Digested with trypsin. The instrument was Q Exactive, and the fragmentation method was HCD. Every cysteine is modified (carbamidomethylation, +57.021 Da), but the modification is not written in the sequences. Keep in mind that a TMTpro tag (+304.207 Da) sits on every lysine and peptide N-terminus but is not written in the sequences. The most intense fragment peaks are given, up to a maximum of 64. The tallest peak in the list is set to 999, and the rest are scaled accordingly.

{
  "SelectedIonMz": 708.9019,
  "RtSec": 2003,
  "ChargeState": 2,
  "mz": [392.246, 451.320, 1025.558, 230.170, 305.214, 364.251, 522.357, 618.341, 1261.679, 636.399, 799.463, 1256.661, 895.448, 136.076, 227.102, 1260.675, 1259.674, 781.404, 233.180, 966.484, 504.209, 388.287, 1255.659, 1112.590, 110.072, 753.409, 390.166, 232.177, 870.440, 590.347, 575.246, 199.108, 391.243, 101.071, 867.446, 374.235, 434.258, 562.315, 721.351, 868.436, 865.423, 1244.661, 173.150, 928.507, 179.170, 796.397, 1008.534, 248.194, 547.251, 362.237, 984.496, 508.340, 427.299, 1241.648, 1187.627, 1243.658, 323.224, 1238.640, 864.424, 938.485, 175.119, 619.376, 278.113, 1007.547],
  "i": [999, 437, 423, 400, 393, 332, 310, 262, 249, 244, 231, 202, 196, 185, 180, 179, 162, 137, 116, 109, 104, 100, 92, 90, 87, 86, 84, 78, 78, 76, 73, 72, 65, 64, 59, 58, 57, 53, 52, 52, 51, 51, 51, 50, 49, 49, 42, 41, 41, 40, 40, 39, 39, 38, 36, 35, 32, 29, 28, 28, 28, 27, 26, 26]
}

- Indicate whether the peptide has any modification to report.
  No modification to report.

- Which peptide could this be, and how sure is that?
  SPEYNAK, 99%

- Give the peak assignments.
  b1	392.246
y1	451.320
y6	1025.558
whole tag	305.214
a1	364.251
y2	522.357
b3	618.341
y3	636.399
y4	799.463
b5	895.448
imm(Y)	136.076
internal PE	227.102
b4	781.404
b6	966.484
internal PEYN	504.209
a4	753.409
internal PEY	390.166
a3	590.347
internal PEYNA	575.246
internal PE-CO	199.108
y5	928.507
y6-NH3	1008.534
a6	938.485
y3-NH3	619.376
internal YN	278.113
y6-H2O	1007.547

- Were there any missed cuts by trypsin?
  None were missed.

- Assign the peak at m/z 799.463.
  What appears at m/z 799.463 is y4, namely the last 4 residues (YNAK), charge 1+.